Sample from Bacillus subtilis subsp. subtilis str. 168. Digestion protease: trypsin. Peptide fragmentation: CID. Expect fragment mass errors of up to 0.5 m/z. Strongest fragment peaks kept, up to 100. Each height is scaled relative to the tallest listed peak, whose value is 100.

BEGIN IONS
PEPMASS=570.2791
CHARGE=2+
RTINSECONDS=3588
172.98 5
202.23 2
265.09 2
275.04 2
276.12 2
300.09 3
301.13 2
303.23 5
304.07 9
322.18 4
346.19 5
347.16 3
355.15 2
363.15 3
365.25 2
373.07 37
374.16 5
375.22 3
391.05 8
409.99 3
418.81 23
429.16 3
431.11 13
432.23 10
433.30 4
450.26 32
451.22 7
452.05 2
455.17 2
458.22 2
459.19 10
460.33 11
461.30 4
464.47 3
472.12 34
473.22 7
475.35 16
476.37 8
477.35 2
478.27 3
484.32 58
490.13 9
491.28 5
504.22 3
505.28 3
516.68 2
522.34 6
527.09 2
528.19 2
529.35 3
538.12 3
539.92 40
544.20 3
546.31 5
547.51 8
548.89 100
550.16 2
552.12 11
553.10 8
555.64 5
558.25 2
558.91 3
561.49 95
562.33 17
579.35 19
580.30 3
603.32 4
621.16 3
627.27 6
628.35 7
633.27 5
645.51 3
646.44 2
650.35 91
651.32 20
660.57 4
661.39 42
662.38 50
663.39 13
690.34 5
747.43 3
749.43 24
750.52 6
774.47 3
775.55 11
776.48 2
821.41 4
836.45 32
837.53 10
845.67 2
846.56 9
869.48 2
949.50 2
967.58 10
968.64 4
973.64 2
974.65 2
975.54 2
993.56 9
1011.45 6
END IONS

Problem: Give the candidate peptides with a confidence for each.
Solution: (+43.01)-EMSVAEFRK
Certainty: good
Close rivals: nothing close

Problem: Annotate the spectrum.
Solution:
- 561.49: parent-H2O++
- 650.35: y5
- 484.32: y8++
- 373.07: b3-H2O
- 472.12: b4-H2O
- 450.26: y3
- 836.45: y7
- 749.43: y6
- 418.81: y7++
- 651.32: y5 M+1
- 579.35: y4
- 475.35: y8-H2O++
- 837.53: y7 M+1
- 967.58: y8
- 993.56: b8
- 490.13: b4
- 304.07: b2
- 391.05: b3
- 451.22: y3 M+1
- 473.22: b4-H2O M+1
- 750.52: y6 M+1
- 303.23: y2
- 172.98: b1
- 690.34: b6
- 968.64: y8 M+1
- 363.15: a3
- 580.30: y4 M+1
- 276.12: a2
- 949.50: y8-H2O

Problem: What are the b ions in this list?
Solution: b1, b2, b3, b4, b6 and b8.

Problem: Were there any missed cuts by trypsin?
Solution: The peptide has 1, after R8.